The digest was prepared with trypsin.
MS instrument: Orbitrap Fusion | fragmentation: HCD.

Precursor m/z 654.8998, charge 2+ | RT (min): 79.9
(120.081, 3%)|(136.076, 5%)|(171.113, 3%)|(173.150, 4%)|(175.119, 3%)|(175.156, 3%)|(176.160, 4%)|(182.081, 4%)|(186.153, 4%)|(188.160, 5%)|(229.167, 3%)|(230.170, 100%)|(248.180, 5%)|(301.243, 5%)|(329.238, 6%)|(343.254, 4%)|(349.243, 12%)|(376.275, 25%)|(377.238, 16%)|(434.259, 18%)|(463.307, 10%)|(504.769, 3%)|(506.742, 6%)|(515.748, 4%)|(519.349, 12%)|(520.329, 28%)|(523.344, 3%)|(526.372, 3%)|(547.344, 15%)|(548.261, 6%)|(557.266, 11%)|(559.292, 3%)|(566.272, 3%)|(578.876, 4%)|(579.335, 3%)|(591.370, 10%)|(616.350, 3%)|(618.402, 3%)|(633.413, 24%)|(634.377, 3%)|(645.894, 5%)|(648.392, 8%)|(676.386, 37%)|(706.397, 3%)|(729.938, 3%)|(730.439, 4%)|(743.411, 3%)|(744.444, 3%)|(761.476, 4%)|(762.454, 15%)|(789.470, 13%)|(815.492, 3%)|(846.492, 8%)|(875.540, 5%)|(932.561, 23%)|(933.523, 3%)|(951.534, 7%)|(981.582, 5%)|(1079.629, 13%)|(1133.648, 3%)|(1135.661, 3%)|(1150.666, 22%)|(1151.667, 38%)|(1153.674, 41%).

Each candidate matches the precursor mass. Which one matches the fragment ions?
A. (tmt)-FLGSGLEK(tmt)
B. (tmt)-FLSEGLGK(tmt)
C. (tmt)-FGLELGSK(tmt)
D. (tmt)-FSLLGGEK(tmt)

The answer is (tmt)-FGLELGSK(tmt), option C.

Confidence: near certain, 99%
Matched peaks: cleaved tag at 230.170 | b4 at 676.386 | y3 at 520.329 | y1 at 376.275 | y4 at 633.413 | y7 at 932.561 | b2 at 434.259 | b1 at 377.238 | b3 at 547.344 | y5 at 762.454 | b5 at 789.470 | a1 at 349.243 | a3 at 519.349 | y2 at 463.307 | a4 at 648.392 | b6 at 846.492 | y6 at 875.540 | precursor-H2O++ at 645.894 | a5 at 761.476 | Imm-F at 120.081 | b7 at 933.523 | y5-H2O at 744.444 | int. GL at 171.113